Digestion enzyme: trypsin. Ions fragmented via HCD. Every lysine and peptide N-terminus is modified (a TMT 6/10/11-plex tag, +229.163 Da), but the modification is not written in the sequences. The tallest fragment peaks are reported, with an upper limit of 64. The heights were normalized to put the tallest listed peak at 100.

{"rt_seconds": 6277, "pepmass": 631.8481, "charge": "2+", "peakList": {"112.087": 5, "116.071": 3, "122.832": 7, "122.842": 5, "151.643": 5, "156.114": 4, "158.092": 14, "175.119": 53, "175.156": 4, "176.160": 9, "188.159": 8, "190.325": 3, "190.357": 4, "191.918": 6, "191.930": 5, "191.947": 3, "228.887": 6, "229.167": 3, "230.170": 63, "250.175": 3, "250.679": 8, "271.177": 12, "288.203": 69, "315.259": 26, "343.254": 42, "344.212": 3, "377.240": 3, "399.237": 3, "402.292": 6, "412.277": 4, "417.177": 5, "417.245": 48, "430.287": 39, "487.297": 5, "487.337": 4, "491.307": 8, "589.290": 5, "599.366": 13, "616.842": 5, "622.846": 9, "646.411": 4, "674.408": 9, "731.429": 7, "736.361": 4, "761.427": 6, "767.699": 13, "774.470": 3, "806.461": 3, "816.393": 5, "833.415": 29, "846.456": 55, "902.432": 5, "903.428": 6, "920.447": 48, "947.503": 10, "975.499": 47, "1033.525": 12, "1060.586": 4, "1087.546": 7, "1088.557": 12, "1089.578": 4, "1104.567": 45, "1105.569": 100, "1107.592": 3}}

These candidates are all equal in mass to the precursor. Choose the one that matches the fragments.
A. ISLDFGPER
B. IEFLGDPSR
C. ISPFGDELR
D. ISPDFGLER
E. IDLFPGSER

The peptide is ISPFGDELR (C). b and y ions that find a matching peak: 5 for A, 3 for B, 13 for C, 8 for D and 3 for E.

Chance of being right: 90%
Interpreted peaks: {"R-NH3 immonium": 112.087, "y1-NH3": 158.092, "y1": 175.119, "cleaved tag": 230.170, "y2-NH3": 271.177, "y2": 288.203, "a1": 315.259, "b1": 343.254, "y3-H2O": 399.237, "a2": 402.292, "b2-H2O": 412.277, "int PFGD": 417.177, "y3": 417.245, "b2": 430.287, "y5": 589.290, "parent-H2O 2+": 622.846, "a4": 646.411, "b4": 674.408, "b5": 731.429, "y6": 736.361, "y7-NH3": 816.393, "y7": 833.415, "b6": 846.456, "y8-H2O": 902.432, "y8-NH3": 903.428, "y8": 920.447, "a7": 947.503, "b7": 975.499}